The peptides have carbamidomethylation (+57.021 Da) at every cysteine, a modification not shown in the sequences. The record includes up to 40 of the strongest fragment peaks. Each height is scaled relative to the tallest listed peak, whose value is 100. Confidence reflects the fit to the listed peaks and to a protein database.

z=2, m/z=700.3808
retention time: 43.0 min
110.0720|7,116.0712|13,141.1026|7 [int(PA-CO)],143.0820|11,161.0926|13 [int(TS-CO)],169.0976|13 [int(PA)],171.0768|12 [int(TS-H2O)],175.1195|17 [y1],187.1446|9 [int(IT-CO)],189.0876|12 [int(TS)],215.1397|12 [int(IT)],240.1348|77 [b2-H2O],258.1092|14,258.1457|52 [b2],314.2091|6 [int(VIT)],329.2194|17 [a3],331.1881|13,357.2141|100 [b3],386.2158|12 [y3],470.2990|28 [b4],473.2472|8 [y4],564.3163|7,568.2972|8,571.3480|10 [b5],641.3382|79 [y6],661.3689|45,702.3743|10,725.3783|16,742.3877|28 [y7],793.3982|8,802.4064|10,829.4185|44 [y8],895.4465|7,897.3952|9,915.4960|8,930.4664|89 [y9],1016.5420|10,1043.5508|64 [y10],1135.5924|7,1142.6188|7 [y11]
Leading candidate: [+43.0058]-TLVITSTPASPNR, secure
Calculated mass: 1398.7467 Da; Precursor error: +0.3 ppm; Backbone bonds with an ion: 9 of 12; Organism: Homo sapiens; Order taken from the database: T1-L2, P8-A9, P11-N12

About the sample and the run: Organism of origin: Homo sapiens. Proteins were cut into peptides with trypsin. The experiment used HCD for fragmentation.